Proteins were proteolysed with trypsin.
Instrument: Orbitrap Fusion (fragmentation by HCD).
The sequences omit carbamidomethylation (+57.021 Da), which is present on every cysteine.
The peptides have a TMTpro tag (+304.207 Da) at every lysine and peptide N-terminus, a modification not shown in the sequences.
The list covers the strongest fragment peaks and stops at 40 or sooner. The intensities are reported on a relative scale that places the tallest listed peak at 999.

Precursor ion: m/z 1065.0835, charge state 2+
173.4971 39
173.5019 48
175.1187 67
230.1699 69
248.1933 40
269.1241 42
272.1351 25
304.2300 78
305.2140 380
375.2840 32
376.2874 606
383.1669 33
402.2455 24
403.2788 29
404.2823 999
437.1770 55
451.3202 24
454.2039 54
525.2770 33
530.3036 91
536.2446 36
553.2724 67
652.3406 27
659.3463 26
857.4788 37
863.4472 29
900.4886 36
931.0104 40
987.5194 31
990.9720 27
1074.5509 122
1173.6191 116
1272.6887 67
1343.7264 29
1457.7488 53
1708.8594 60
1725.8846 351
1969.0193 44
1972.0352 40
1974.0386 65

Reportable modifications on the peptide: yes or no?
No modifications to list.

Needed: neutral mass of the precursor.
2128.152 Da, calculated as (m/z − 1.00728) × 2.

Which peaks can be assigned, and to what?
175.1187 [y(1) +R] | 402.2455 [y(3) +LN] | 530.3036 [y(4) +Q] | 659.3463 [y(5) +E] | 900.4886 [y(7) +LQ] | 987.5194 [y(8) +S] | 1074.5509 [y(9) +S] | 1173.6191 [y(10) +V] | 1272.6887 [y(11) +V] | 1343.7264 [y(12) +A] | 1725.8846 [y(16)] | 863.4472 [y(16)++] | 404.2823 [b(1) +V] | 857.4788 [b(6)] | 272.1351 [y(2)-NH3] | 1708.8594 [y(16)-NH3] | 376.2874 [a(1)] | 269.1241 [PGN internal] | 383.1669 [PGNN internal] | 454.2039 [PGNNA internal] | 553.2724 [PGNNAV internal] | 305.2140 [tag ion]

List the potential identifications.
VPGNNAVVSSLQEQLNR [99%]

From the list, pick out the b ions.
b1 and b6.